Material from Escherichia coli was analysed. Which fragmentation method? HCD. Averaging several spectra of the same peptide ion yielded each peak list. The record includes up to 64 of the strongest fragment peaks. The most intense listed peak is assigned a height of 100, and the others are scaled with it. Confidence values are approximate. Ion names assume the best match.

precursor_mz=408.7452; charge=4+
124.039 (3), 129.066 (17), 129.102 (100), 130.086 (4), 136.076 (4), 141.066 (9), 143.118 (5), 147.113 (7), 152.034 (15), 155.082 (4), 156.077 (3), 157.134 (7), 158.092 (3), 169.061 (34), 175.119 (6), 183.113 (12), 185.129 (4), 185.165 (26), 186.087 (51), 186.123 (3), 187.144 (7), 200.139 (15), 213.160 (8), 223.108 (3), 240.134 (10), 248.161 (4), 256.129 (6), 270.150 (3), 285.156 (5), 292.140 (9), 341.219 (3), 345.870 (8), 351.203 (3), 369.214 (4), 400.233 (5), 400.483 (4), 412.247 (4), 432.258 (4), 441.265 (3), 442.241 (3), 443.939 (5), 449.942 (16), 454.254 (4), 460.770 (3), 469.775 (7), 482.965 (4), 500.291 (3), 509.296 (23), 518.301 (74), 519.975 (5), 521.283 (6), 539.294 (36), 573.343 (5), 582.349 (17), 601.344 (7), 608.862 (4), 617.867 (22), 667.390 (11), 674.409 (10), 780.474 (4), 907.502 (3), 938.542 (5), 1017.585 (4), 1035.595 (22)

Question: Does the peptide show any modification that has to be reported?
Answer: Affirmative: carbamidomethylation on H13.

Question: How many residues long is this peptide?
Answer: Its length is 15 residues.

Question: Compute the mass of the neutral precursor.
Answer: Using (m/z − 1.00728) × 4, the mass is 1630.952 Da.

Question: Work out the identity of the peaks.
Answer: y1-H2O at 129.102, y1-NH3 at 130.086, y1 at 147.113, int(PG) at 155.082, int(LA-CO) at 157.134, a2 at 158.092, b2-NH3 at 169.061, int(LA) at 185.129, int(VL-CO) at 185.165, b2 at 186.087, int(AK) at 200.139, int(VL) at 213.160, y2 at 248.161, int(PGT) at 256.129, y4 2+ at 270.150, b3 at 285.156, int(PH(+57.02)) at 292.140, int(QVL) at 341.219, y9 3+ at 345.870, int(PGTI) at 369.214, y11 3+ at 412.247, y7-H2O 2+ at 432.258, y7 2+ at 441.265, y3 at 442.241, y12 3+ at 449.942, y8-H2O 2+ at 460.770, y8 2+ at 469.775, y13 3+ at 482.965, y9-H2O 2+ at 509.296, y9 2+ at 518.301, y4-H2O at 521.283, y4 at 539.294, y10-H2O 2+ at 573.343, y10 2+ at 582.349, y11-H2O 2+ at 608.862, y11 2+ at 617.867, y5 at 667.390, y12 2+ at 674.409, y6 at 780.474, y8 at 938.542, y9-H2O at 1017.585, y9 at 1035.595

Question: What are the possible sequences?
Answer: {"GQVLAKPGTIKPH(+57.02)TK": 0.99}